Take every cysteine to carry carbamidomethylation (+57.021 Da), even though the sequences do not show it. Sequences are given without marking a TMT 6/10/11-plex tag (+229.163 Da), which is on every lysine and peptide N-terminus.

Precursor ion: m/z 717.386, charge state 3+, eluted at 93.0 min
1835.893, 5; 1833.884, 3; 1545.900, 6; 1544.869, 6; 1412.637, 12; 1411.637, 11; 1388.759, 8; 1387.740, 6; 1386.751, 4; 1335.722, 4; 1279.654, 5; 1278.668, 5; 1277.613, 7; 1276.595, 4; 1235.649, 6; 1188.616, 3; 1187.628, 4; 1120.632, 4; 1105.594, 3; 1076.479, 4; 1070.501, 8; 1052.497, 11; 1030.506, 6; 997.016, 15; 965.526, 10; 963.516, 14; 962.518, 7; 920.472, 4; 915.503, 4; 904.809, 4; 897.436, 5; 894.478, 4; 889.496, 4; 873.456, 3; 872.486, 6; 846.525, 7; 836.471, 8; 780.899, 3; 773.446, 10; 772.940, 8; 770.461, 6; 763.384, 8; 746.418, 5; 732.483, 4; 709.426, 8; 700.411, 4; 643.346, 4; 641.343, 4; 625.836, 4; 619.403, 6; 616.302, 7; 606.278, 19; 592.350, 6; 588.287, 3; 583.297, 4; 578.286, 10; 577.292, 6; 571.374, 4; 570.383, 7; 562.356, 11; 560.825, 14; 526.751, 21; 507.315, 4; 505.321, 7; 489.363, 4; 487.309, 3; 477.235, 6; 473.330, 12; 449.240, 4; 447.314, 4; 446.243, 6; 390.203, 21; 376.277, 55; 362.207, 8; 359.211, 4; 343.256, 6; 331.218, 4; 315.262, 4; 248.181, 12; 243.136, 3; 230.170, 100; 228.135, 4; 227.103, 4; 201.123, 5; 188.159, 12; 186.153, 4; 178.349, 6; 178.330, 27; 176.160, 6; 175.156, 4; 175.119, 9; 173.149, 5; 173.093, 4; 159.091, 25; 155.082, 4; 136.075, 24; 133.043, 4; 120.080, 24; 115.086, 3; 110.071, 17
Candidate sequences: none found

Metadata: The sample derives from Homo sapiens. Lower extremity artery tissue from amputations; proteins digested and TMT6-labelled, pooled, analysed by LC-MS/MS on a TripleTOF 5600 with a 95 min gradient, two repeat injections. Sample details: material: lower extremity artery. Digestion was done with trypsin. The spectra come from TripleTOF 5600, and fragmentation was by HCD.